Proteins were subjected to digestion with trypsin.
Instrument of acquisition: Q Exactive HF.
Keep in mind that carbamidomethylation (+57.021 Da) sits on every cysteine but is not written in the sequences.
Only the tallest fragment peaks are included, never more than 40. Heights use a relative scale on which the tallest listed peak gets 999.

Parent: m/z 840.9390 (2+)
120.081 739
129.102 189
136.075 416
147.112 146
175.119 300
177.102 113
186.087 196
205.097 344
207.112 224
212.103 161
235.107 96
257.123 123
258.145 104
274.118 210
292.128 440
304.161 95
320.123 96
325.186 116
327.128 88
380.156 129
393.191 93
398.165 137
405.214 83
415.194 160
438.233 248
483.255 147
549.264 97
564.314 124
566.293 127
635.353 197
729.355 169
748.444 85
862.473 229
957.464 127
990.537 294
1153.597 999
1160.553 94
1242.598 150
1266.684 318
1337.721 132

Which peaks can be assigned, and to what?
- y1, 175.119
- y2, 304.161
- y4, 564.314
- y5, 635.353
- y6, 748.444
- y7, 862.473
- y8, 990.537
- y9, 1153.597
- y10, 1266.684
- y11, 1337.721
- b5, 415.194
- b3-H2O, 212.103
- b4-NH3, 327.128
- b5-NH3, 398.165
- internal-AN, 186.087
- internal-ANA, 257.123
- internal-YQ, 292.128
- internal-IYQ, 405.214
- imm. F, 120.081
- imm. Y, 136.075

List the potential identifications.
GTANAIYQNIAFIER (0.99)

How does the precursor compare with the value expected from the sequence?
The theoretical m/z is 840.9388, which gives an error of +0.2 ppm.